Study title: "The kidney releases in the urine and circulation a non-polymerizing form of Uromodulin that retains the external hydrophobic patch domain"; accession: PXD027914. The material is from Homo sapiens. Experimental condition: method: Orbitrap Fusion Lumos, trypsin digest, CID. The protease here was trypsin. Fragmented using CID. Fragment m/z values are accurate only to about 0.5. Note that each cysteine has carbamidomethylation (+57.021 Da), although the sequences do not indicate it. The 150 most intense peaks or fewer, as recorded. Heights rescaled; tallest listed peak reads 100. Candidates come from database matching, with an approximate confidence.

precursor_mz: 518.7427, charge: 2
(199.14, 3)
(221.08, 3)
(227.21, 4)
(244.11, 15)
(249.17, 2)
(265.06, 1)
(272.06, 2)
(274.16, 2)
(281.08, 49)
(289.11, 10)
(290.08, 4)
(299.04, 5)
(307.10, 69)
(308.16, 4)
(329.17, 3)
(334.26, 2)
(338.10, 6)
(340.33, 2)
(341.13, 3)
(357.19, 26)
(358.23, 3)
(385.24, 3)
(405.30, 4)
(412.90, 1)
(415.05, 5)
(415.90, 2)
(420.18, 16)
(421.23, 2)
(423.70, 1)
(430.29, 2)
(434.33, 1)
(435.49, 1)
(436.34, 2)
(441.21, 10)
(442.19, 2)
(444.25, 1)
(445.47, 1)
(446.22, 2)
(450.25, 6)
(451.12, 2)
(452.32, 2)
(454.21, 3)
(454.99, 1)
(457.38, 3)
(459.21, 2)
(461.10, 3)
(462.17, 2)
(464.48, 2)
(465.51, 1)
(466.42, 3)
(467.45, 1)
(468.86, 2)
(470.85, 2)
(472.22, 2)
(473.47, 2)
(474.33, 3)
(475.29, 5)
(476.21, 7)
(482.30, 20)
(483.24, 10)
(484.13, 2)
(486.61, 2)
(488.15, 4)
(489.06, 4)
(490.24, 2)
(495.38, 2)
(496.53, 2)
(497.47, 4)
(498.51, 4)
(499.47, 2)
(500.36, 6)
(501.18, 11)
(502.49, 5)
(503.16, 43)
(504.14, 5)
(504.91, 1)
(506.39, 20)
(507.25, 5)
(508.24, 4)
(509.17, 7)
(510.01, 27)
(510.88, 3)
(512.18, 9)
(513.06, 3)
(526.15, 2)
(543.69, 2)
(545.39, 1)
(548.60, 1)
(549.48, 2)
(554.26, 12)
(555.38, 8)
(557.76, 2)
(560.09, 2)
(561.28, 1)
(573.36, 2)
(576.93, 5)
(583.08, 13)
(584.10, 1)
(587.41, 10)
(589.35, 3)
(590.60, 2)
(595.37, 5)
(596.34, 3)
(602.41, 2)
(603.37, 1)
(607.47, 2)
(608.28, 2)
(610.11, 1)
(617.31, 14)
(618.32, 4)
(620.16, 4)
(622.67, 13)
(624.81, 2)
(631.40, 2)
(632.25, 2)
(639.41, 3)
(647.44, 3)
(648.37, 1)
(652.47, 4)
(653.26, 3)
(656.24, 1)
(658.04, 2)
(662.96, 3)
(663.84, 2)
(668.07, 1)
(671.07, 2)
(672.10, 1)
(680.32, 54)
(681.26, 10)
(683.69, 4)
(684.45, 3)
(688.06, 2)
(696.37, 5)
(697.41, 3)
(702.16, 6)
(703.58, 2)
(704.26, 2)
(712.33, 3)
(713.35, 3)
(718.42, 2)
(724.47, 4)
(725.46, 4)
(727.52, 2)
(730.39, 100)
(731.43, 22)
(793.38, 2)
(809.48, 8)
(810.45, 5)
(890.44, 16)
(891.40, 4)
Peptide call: DQLPYICQ
Posterior probability: 0.99
Molecular formula: C45H69N11O15S
Monoisotopic mass: 1035.4695 Da
Error: +1.3 ppm
Matched intensity: 42%
Cleavage: one end was not made by the enzyme
Interpreted peaks: 307.10 (y2), 420.18 (y3), 680.32 (y5), 793.38 (y6), 244.11 (b2), 357.19 (b3), 454.21 (b4), 617.31 (b5), 730.39 (b6), 890.44 (b7), 289.11 (y2-H2O), 712.33 (b6-H2O), 329.17 (a3), 510.01 (prec-H2O^2+), 358.23 (b3 isotope), 421.23 (y3 isotope), 618.32 (b5 isotope), 681.26 (y5 isotope), 731.43 (b6 isotope), 891.40 (b7 isotope)